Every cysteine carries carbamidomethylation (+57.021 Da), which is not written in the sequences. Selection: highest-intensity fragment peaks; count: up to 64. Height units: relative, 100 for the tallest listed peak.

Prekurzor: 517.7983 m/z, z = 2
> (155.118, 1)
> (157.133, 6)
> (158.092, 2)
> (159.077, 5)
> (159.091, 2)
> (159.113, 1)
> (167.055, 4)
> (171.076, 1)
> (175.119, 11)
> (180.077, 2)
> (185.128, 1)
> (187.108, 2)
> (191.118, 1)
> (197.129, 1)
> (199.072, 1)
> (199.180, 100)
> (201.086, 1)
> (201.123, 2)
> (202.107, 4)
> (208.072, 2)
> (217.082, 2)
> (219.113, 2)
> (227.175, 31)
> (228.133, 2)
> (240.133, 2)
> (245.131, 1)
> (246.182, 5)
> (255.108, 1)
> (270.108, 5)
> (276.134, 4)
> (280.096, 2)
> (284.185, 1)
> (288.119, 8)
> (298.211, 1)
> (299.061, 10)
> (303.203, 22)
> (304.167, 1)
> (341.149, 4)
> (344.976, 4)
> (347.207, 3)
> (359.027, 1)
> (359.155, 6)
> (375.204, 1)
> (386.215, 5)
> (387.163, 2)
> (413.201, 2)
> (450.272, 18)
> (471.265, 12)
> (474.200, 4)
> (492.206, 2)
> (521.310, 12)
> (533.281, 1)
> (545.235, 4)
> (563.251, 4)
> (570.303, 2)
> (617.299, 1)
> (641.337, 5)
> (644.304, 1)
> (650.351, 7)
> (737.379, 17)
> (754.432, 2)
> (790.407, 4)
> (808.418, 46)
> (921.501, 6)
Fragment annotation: 246.182 (y2), 303.203 (y3), 450.272 (y4), 521.310 (y5), 650.351 (y6), 737.379 (y7), 808.418 (y8), 921.501 (y9), 227.175 (b2), 298.211 (b3), 790.407 (y8-H2O), 199.180 (a2), 157.133 (internal LA-CO), 159.077 (internal AS), 185.128 (internal LA), 191.118 (internal AF-CO), 199.072 (internal SE-H2O), 201.086 (internal EA), 217.082 (internal SE), 219.113 (internal AF), 270.108 (internal ASE-H2O), 276.134 (internal AFG), 288.119 (internal ASE), 304.167 (internal FGV), 359.155 (internal ASEA), 375.204 (internal AFGV)
Sequences that fit:
1) LLASEAFGVK (confident, 99%)
Modifications: none
Theoretical neutral mass: 1033.5808 Da
Explained intensity: 73%
Bonds covered: 8 of 9
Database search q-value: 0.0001
Stretches of unproven order: V9-K10

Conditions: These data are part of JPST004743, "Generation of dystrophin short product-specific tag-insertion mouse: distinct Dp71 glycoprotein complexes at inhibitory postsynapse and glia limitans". Organism: Mus musculus. Proteins were cut into peptides with trypsin. The measurements used Q Exactive as the mass spectrometer and HCD for fragmentation.